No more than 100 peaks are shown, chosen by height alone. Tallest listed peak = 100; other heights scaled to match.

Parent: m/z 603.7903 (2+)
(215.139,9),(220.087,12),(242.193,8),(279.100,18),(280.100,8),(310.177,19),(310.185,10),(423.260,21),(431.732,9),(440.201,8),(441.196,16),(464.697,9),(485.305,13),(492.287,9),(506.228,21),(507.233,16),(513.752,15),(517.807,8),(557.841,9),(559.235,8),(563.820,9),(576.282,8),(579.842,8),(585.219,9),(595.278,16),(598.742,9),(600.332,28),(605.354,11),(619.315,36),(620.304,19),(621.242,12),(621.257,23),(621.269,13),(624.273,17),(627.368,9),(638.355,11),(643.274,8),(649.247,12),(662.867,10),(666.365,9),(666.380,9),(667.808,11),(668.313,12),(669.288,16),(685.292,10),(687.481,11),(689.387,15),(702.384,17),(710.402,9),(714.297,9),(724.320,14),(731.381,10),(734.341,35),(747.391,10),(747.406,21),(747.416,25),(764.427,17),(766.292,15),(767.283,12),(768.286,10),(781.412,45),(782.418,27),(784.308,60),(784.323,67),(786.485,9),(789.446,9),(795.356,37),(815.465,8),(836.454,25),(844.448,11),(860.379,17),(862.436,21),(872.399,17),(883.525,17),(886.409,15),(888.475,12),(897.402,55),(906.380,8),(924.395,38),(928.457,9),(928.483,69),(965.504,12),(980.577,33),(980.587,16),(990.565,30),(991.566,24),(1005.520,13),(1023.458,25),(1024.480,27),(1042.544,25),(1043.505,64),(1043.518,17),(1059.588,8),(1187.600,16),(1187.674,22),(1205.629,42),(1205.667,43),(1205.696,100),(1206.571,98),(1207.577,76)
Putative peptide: YDFDKDLKY
Chance of being right: 99%
Other contenders: none close
Modified residues: none | Calculated mass: 1205.5605 Da | Error: +4.6 ppm | Intensity explained: 33% | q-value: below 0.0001 | Observed mass: 1205.566 Da | Order taken from the database: K8-Y9
Fragment annotation: y2 310.177, y3 423.260, y5 666.380, y6 781.412, y7 928.483, y8 1043.505, b2 279.100, b5 669.288, b6 784.308, b7 897.402, y8-17^2 513.752, b6-18 766.292, b6-17 767.283, b7-18^2 440.201, precursor-17^2 595.278, precursor 1206.571, int KDLK 485.305, int DFDK 506.228, b2 isotope 280.100, b6-17 isotope 768.286, y6 isotope 782.418, precursor isotope 1207.577

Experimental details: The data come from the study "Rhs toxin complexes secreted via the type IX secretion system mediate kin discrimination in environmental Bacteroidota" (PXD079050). Source organism: Chryseobacterium nematophagum. The sample: material: culture supernatant (secreted proteins); genotype: wild type; time: overnight culture; extract: TCA precipitation. Digested with trypsin. Note that the instrument was timsTOF HT.